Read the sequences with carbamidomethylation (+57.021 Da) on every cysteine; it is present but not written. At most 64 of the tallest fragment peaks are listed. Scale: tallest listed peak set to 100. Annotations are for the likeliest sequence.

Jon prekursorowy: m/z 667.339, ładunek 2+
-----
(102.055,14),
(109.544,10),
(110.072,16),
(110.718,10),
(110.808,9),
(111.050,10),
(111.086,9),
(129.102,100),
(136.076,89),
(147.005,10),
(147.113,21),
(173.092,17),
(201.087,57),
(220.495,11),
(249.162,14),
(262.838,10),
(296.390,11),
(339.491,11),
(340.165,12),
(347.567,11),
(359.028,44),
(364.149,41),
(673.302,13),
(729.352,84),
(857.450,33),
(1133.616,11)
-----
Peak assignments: 129.102: y_1-H2O, 136.076: immonium Y, 729.352: y_7, 201.087: b_2, 364.149: b_3, 857.450: y_8, 147.113: y_1, 173.092: a_2, 102.055: immonium E
ID: AEYLKPNQAGDK
Reliability: 90%
Mods: none
Elemental formula: C58H92N16O20
Calculated mass: 1332.6674 Da
Explained intensity: 67%
Cleavages seen: 5 of 11
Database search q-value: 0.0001
Source protein: TRAP transporter solute receptor, TAXI family (L490_4785, A0ABR4RGU3)
Position in protein: 169-180
Species: Bordetella bronchiseptica
Residues whose order the peaks leave open: A1-E2, P6-D11

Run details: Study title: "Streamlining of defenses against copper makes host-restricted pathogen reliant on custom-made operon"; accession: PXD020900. The sample derives from Bordetella bronchiseptica. Digestion: trypsin. The experiment used Q Exactive as its mass spectrometer.